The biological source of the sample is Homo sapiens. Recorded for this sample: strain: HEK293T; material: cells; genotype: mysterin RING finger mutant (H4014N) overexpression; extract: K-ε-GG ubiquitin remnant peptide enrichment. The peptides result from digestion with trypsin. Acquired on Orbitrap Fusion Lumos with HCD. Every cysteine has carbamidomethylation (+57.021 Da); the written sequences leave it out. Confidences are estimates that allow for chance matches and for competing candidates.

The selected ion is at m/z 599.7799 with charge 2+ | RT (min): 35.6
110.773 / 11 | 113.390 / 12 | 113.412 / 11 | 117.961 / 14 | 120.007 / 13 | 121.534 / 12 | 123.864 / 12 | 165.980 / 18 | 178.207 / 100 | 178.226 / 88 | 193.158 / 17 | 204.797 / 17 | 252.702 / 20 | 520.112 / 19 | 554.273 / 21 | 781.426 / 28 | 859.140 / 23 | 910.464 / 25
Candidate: GCAEKSDYIR (tentative, 60%); other (tentative, 40%)
Fragment annotation:
mz,ion
781.43,y6
910.46,y7